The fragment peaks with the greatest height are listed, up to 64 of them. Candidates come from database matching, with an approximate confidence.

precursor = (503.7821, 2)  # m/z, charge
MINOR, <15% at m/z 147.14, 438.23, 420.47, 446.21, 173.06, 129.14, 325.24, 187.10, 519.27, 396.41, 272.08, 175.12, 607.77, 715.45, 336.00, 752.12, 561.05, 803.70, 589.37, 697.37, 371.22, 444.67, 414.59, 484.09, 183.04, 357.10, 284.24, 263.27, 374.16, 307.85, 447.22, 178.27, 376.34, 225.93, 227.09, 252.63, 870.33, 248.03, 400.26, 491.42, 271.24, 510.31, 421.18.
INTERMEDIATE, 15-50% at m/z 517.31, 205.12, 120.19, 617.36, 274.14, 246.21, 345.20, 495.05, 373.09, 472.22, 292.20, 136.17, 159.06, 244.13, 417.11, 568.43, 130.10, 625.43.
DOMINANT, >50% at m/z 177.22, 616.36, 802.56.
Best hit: GFSVVAAEVK 99%
Modifications: none | Monoisotopic mass: 1005.5495 Da | Mass error: +0.1 ppm | Bonds covered: 7 of 9 | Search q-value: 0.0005 | Observed mass: 1005.550 Da | Residues whose order the peaks leave open: G1-F2, A7-E8
Fragment ions: {"120.19": "F immonium", "129.14": "y1-H2O+", "130.10": "y1-NH3+", "147.14": "y1+", "177.22": "a2+", "187.10": "b2-H2O+", "205.12": "b2+", "246.21": "y2+", "274.14": "b3-H2O+", "292.20": "b3+", "446.21": "y4+", "495.05": "precursor-H2O++", "517.31": "y5+", "616.36": "y6+", "617.36": "y6+ 13C", "715.45": "y7+", "802.56": "y8+", "803.70": "y8+ 13C"}

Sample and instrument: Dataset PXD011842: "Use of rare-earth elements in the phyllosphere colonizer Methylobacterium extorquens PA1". The sample under study is from Methylorubrum extorquens PA1. The digest was prepared with trypsin. MS2 spectra: HCD, acquired on Orbitrap Fusion. Fragment tolerance: 0.5 m/z.